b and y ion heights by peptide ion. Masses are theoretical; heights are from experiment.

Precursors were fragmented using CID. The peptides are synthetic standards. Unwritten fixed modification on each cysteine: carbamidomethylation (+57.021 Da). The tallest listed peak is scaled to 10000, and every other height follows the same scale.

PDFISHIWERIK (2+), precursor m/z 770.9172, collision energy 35
m=1443.774;h=28 (y11)
m=1394.722;h=170 (b11)
m=1328.747;h=125 (y10)
m=1281.637;h=222 (b10)
m=1181.679;h=460 (y9)
m=1125.536;h=973 (b9)
m=1068.595;h=3545 (y8)
m=996.494;h=595 (b8)
m=981.563;h=2068 (y7)
m=844.504;h=2034 (y6)
m=810.414;h=2139 (b7)
m=731.420;h=5059 (y5)
m=722.391;h=1066 (y11(2+))
m=697.864;h=3193 (b11(2+))
m=697.330;h=3193 (b6)
m=664.877;h=10000 (y10(2+))
m=641.322;h=3169 (b10(2+))
m=563.272;h=37 (b9(2+))
m=560.271;h=416 (b5)
m=545.341;h=789 (y4)
m=491.285;h=304 (y7(2+))
m=473.239;h=443 (b4)
m=416.298;h=1051 (y3)
m=360.155;h=1715 (b3)
m=349.169;h=36 (b6(2+))
m=260.197;h=77 (y2)

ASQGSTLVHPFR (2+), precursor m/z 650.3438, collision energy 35
m=1141.611;h=113 (y10)
m=1125.569;h=621 (b11)
m=1013.553;h=2859 (y9)
m=978.500;h=160 (b10)
m=956.531;h=1184 (y8)
m=881.448;h=7007 (b9)
m=869.499;h=2172 (y7)
m=768.452;h=1913 (y6)
m=744.389;h=1256 (b8)
m=655.367;h=1747 (y5)
m=614.825;h=1670 (y11(2+))
m=571.309;h=2098 (y10(2+))
m=563.288;h=1057 (b11(2+))
m=556.299;h=10000 (y4)
m=532.236;h=153 (b6)
m=507.280;h=640 (y9(2+))
m=478.769;h=195 (y8(2+))
m=441.227;h=37 (b9(2+))
m=435.253;h=138 (y7(2+))
m=431.188;h=183 (b5)
m=419.240;h=9097 (y3)
m=384.729;h=96 (y6(2+))
m=344.156;h=226 (b4)
m=322.187;h=248 (y2)
m=287.135;h=96 (b3)

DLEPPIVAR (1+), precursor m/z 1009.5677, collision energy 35
m=894.541;h=4143 (y8)
m=835.456;h=88 (b8)
m=781.457;h=110 (y7)
m=764.419;h=246 (b7)
m=665.350;h=102 (b6)
m=652.414;h=10000 (y6)
m=555.361;h=73 (y5)
m=552.266;h=15 (b5)
m=458.309;h=33 (y4)
m=455.214;h=9 (b4)
m=358.161;h=8 (b3)
m=345.224;h=27 (y3)

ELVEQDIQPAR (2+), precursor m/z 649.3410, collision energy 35
m=1168.632;h=5 (y10)
m=1123.563;h=450 (b10)
m=1055.548;h=1213 (y9)
m=1052.526;h=60 (b9)
m=956.480;h=4841 (y8)
m=955.473;h=4521 (b8)
m=827.437;h=4604 (y7)
m=827.415;h=4604 (b7)
m=714.330;h=767 (b6)
m=699.378;h=3208 (y6)
m=599.304;h=660 (b5)
m=584.820;h=1438 (y10(2+))
m=584.352;h=1438 (y5)
m=528.278;h=1528 (y9(2+))
m=478.743;h=481 (y8(2+))
m=471.267;h=5557 (y4)
m=471.245;h=5557 (b4)
m=414.222;h=184 (y7(2+))
m=350.193;h=8 (y6(2+))
m=343.209;h=10000 (y3)
m=342.202;h=604 (b3)
m=292.679;h=6 (y5(2+))
m=246.156;h=95 (y2)
m=243.134;h=560 (b2)

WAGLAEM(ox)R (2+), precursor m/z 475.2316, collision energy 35
m=775.344;h=84 (b7)
m=763.377;h=1182 (y7)
m=692.340;h=10000 (y6)
m=635.318;h=812 (y5)
m=628.309;h=500 (b6)
m=522.234;h=4609 (y4)
m=499.266;h=580 (b5)
m=451.197;h=1168 (y3)
m=428.229;h=1852 (b4)
m=382.192;h=90 (y7(2+))
m=346.673;h=130 (y6(2+))
m=322.154;h=967 (y2)
m=318.163;h=10 (y5(2+))
m=315.145;h=937 (b3)
m=258.124;h=3018 (b2)
m=175.119;h=187 (y1)

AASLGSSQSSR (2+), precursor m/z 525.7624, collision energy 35
m=979.480;h=24 (y10)
m=908.443;h=807 (y9)
m=876.406;h=1414 (b10)
m=821.411;h=853 (y8)
m=789.374;h=1124 (b9)
m=708.327;h=10000 (y7)
m=702.342;h=1538 (b8)
m=651.306;h=4966 (y6)
m=574.283;h=955 (b7)
m=564.274;h=2651 (y5)
m=490.244;h=7710 (y10(2+))
m=487.251;h=2766 (b6)
m=477.242;h=3804 (y4)
m=454.725;h=7568 (y9(2+))
m=411.209;h=1660 (y8(2+))
m=400.219;h=2539 (b5)
m=354.667;h=1161 (y7(2+))
m=349.183;h=2131 (y3)
m=343.198;h=1528 (b4)
m=326.156;h=1093 (y6(2+))
m=262.151;h=1146 (y2)
m=230.114;h=1456 (b3)
m=175.119;h=2527 (y1)

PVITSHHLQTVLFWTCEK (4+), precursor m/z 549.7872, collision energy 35
m=1213.669;h=20 (b11)
m=1013.553;h=48 (b9)
m=1000.507;h=48 (y16(2+))
m=983.466;h=343 (y7)
m=885.494;h=127 (b8)
m=870.381;h=1259 (y6)
m=830.454;h=319 (b14(2+))
m=781.395;h=266 (y12(2+))
m=772.410;h=170 (b7)
m=737.414;h=5210 (b13(2+))
m=723.313;h=2986 (y5)
m=712.866;h=226 (y11(2+))
m=700.363;h=158 (y17(3+))
m=684.012;h=6523 (b17(3+))
m=663.880;h=10000 (b12(2+))
m=656.324;h=710 (y10(2+))
m=635.351;h=441 (b6)
m=607.338;h=4404 (b11(2+))
m=595.963;h=58 (y14(3+))
m=592.294;h=120 (y9(2+))
m=587.654;h=1113 (b15(3+))
m=566.952;h=186 (y13(3+))
m=557.804;h=210 (b10(2+))
m=541.771;h=1125 (y8(2+))
m=537.234;h=3113 (y4)
m=521.266;h=939 (y12(3+))
m=507.280;h=1163 (b9(2+))
m=498.292;h=751 (b5)
m=492.236;h=1984 (y7(2+))
m=443.251;h=1669 (b8(2+))
m=442.922;h=1669 (b12(3+))
m=436.186;h=2358 (y3)
m=435.694;h=2014 (y6(2+))
m=411.260;h=287 (b4)
m=405.228;h=828 (b11(3+))
m=386.709;h=285 (b7(2+))
m=372.205;h=74 (b10(3+))
m=362.160;h=1715 (y5(2+))
m=318.179;h=48 (b6(2+))
m=310.213;h=95 (b3)
m=276.155;h=90 (y2)
m=269.121;h=395 (y4(2+))
m=258.142;h=163 (b7(3+))
m=197.128;h=101 (b2)

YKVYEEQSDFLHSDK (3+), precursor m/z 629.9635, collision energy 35
m=1402.652;h=49 (b11)
m=1334.586;h=73 (y11)
m=1289.568;h=68 (b10)
m=1205.543;h=170 (y10)
m=1142.500;h=265 (b9)
m=1076.501;h=214 (y9)
m=1027.473;h=123 (b8)
m=948.442;h=1158 (y8)
m=940.441;h=230 (b7)
m=871.389;h=818 (b14(2+))
m=862.910;h=852 (y14(2+))
m=861.410;h=537 (y7)
m=813.875;h=399 (b13(2+))
m=812.383;h=344 (b6)
m=798.862;h=10000 (y13(2+))
m=770.359;h=942 (b12(2+))
m=749.328;h=4185 (y12(2+))
m=746.383;h=957 (y6)
m=701.830;h=109 (b11(2+))
m=683.340;h=474 (b5)
m=667.797;h=439 (y11(2+))
m=645.288;h=27 (b10(2+))
m=603.275;h=724 (y10(2+))
m=599.315;h=740 (y5)
m=571.754;h=306 (b9(2+))
m=554.297;h=441 (b4)
m=514.240;h=169 (b8(2+))
m=486.231;h=1198 (y4)
m=474.725;h=238 (y8(2+))
m=431.209;h=184 (y7(2+))
m=406.695;h=114 (b6(2+))
m=391.234;h=1128 (b3)
m=373.695;h=622 (y6(2+))
m=349.172;h=770 (y3)
m=342.174;h=40 (b5(2+))
m=300.161;h=66 (y5(2+))
m=292.166;h=1631 (b2)
m=262.140;h=165 (y2)
m=243.619;h=131 (y4(2+))

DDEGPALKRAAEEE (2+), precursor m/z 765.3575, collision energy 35
m=1414.681;h=6 (y13)
m=1382.655;h=27 (b13)
m=1299.654;h=48 (y12)
m=1253.612;h=274 (b12)
m=1170.611;h=456 (y11)
m=1124.569;h=592 (b11)
m=1113.590;h=889 (y10)
m=1053.532;h=307 (b10)
m=1016.537;h=400 (y9)
m=982.495;h=458 (b9)
m=945.500;h=1365 (y8)
m=832.416;h=2749 (y7)
m=826.394;h=33 (b8)
m=707.844;h=6968 (y13(2+))
m=704.321;h=2289 (y6)
m=698.299;h=720 (b7)
m=691.831;h=1874 (b13(2+))
m=650.331;h=10000 (y12(2+))
m=627.310;h=1053 (b12(2+))
m=585.809;h=7295 (y11(2+))
m=585.215;h=205 (b6)
m=562.788;h=168 (b11(2+))
m=557.299;h=1788 (y10(2+))
m=548.220;h=196 (y5)
m=527.270;h=35 (b10(2+))
m=514.178;h=52 (b5)
m=508.772;h=106 (y9(2+))
m=491.751;h=18 (b9(2+))
m=477.183;h=56 (y4)
m=473.254;h=120 (y8(2+))
m=417.125;h=133 (b4)
m=406.146;h=126 (y3)
m=360.104;h=91 (b3)
m=277.103;h=74 (y2)
m=231.061;h=146 (b2)

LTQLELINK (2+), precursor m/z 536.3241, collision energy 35
m=958.557;h=1266 (y8)
m=925.535;h=1213 (b8)
m=857.509;h=10000 (y7)
m=811.492;h=6660 (b7)
m=729.451;h=9082 (y6)
m=698.408;h=4614 (b6)
m=616.366;h=8223 (y5)
m=585.324;h=2893 (b5)
m=487.324;h=5195 (y4)
m=479.782;h=3228 (y8(2+))
m=456.282;h=3123 (b4)
m=429.258;h=5430 (y7(2+))
m=374.240;h=4946 (y3)
m=365.229;h=28 (y6(2+))
m=343.198;h=2161 (b3)
m=261.156;h=7598 (y2)
m=244.166;h=1290 (y4(2+))
m=215.139;h=2642 (b2)

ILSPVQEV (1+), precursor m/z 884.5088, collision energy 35
m=771.425;h=247 (y7)
m=767.430;h=4985 (b7)
m=658.341;h=5503 (y6)
m=638.387;h=1641 (b6)
m=571.309;h=10000 (y5)
m=510.329;h=696 (b5)
m=474.256;h=97 (y4)
m=411.260;h=117 (b4)
m=375.187;h=886 (y3)
m=314.207;h=75 (b3)

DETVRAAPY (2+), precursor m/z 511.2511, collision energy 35
m=840.421;h=7 (b8)
m=777.425;h=971 (y7)
m=743.368;h=10000 (b7)
m=676.378;h=406 (y6)
m=672.331;h=298 (b6)
m=601.294;h=285 (b5)
m=577.309;h=446 (y5)
m=445.193;h=127 (b4)
m=421.208;h=372 (y4)
m=420.714;h=952 (b8(2+))
m=389.216;h=164 (y7(2+))
m=372.188;h=82 (b7(2+))
m=350.171;h=368 (y3)
m=346.124;h=172 (b3)
m=338.692;h=22 (y6(2+))
m=301.151;h=3 (b5(2+))
m=279.134;h=7505 (y2)
m=245.077;h=409 (b2)
m=182.081;h=99 (y1)

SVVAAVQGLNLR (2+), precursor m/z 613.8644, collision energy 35
m=1139.690;h=2 (y11)
m=1052.610;h=1016 (b11)
m=1040.621;h=649 (y10)
m=941.553;h=2686 (y9)
m=939.526;h=1536 (b10)
m=870.516;h=3147 (y8)
m=825.483;h=2844 (b9)
m=799.478;h=5493 (y7)
m=712.399;h=1106 (b8)
m=700.410;h=8467 (y6)
m=655.377;h=2549 (b7)
m=572.352;h=10000 (y5)
m=570.348;h=74 (y11(2+))
m=527.319;h=3323 (b6)
m=520.814;h=4995 (y10(2+))
m=515.330;h=1904 (y4)
m=471.280;h=430 (y9(2+))
m=428.250;h=2461 (b5)
m=402.246;h=5479 (y3)
m=357.213;h=945 (b4)
m=187.108;h=18 (b2)
m=175.119;h=149 (y1)

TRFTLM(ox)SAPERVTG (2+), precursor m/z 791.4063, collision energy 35
m=1480.758;h=56 (y13)
m=1405.726;h=28 (b12)
m=1324.657;h=1705 (y12)
m=1306.657;h=220 (b11)
m=1177.588;h=750 (y11)
m=1150.556;h=2534 (b10)
m=1076.541;h=981 (y10)
m=1021.514;h=263 (b9)
m=963.456;h=1043 (y9)
m=924.461;h=2449 (b8)
m=853.424;h=249 (b7)
m=816.421;h=1842 (y8)
m=766.392;h=1829 (b6)
m=753.890;h=10000 (b13(2+))
m=740.882;h=1108 (y13(2+))
m=729.389;h=2993 (y7)
m=703.366;h=1980 (b12(2+))
m=658.352;h=4221 (y6)
m=653.832;h=4534 (b11(2+))
m=619.356;h=1594 (b5)
m=589.298;h=914 (y11(2+))
m=561.299;h=689 (y5)
m=511.260;h=493 (b9(2+))
m=506.272;h=1041 (b4)
m=482.232;h=359 (y9(2+))
m=432.257;h=3213 (y4)
m=427.215;h=461 (b7(2+))
m=405.224;h=402 (b3)
m=365.198;h=161 (y7(2+))
m=276.155;h=105 (y3)
m=258.156;h=781 (b2)